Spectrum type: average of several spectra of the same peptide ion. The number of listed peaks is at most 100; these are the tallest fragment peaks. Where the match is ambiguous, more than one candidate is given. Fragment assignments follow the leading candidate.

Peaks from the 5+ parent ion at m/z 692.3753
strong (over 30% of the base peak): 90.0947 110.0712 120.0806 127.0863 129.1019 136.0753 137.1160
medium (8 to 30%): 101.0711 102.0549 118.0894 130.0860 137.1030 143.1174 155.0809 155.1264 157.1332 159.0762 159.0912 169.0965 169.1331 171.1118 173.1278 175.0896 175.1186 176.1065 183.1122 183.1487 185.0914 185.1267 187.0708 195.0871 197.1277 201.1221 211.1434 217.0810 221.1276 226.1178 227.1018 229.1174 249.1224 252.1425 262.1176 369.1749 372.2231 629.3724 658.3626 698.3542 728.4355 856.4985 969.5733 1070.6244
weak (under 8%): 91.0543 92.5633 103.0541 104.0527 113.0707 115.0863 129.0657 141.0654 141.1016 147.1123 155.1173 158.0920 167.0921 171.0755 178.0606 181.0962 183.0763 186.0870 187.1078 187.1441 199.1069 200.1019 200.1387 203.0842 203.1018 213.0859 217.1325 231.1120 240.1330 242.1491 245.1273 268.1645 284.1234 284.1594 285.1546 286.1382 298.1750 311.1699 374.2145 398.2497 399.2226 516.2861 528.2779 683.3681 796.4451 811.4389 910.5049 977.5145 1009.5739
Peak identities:
* 175.1186 = y1
* 374.2145 = y3
* 516.2861 = y5
* 629.3724 = y6
* 728.4355 = y7
* 856.4985 = y8
* 969.5733 = y9
* 1070.6244 = y10
* 129.0657 = b2
* 186.0870 = b3
* 101.0711 = a2
* 158.0920 = a3
* 102.0549 = imm E
* 104.0527 = imm M
* 136.0753 = imm Y
Proposed peptide: GAGGLPM[Oxidation]GRIVEIYGPESSGKTTLTLQVIAAAQR, 90%
Modified residues: oxidation on M7 | Molecular formula: C150H253N43O48S | Intensity explained: 16% | Species: Escherichia coli

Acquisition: Taxonomy: Escherichia coli. Fragmentation type: HCD.